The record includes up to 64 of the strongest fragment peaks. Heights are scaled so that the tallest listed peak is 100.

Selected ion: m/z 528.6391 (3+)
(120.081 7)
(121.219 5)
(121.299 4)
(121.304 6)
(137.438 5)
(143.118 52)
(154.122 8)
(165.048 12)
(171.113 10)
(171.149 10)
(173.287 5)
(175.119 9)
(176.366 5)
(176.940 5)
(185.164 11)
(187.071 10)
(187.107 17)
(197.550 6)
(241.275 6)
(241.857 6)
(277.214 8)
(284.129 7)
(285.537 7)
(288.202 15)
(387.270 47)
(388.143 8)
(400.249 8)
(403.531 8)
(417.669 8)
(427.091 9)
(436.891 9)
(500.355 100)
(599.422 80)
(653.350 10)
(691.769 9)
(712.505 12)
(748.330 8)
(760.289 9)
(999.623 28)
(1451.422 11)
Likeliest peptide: GLADEVADTLVLVIR (confident)
PTMs: none
Elemental formula: C70H122N18O23
Monoisotopic mass: 1582.8930 Da
Matched intensity: 60%
Cleavages seen: 8 of 14
Protein match: Phospho-2-dehydro-3-deoxyheptonate aldolase (THSYN_08210, A0A2K8U5T4)
Protein positions: 77-91
Protein's organism: Candidatus Thiodictyon
Neutral mass: 1582.895 Da
Order not shown by the fragments: G1-L2, A3-V6, A7-T9
Peak labels: 175.119 [y1], 288.202 [y2], 387.270 [y3], 500.355 [y4], 599.422 [y5], 712.505 [y6], 999.623 [y9], 171.113 [b2], 143.118 [a2], 187.071 [internal AD]

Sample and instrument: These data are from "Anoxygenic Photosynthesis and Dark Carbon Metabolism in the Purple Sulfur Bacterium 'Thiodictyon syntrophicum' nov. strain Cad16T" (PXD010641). The sample was sourced from Candidatus Thiodictyon syntrophicum str. Cad16. Recorded for this sample: strain: Cad16T; genome: GCA_002813775.1; material: cells from in situ dialysis bag culture; medium: autotrophic Pfennig's medium II; setting: Lake Cadagno chemocline, in situ. Protease for the digest: trypsin. Acquired on Q Exactive with HCD.